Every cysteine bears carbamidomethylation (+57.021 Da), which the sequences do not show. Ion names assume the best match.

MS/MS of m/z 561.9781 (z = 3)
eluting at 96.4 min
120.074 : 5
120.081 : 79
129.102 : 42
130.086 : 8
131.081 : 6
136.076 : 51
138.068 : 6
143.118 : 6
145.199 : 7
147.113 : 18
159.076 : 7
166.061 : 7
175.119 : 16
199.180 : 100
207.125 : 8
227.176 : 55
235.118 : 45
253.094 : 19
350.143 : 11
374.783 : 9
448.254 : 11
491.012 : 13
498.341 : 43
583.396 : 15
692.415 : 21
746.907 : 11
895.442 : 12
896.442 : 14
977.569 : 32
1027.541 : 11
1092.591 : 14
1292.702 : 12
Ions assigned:
m/z 175.119: y1 +R
m/z 498.341: y4 +PLL
m/z 692.415: y6 +GH
m/z 977.569: y8 +WV
m/z 1092.591: y9 +D
m/z 227.176: b2 +LI
m/z 199.180: a2
Proposed sequence: LIMPHDWVGHPLLR - strong
Molecular formula: C79H122N22O17S
Calculated mass: 1682.9079 Da
Precursor error: +2.7 ppm
Bonds covered: 6 of 13
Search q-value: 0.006
Order not fixed by the main ion series: M3-H5, W7-V8, G9-H10, P11-L13

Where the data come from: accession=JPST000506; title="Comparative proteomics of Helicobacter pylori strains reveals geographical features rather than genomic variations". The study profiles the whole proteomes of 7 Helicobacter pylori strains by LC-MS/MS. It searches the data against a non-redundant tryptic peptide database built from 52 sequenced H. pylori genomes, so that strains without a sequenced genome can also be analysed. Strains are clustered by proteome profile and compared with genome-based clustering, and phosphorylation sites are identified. Sample details: organism: Helicobacter pylori. Enzyme: trypsin.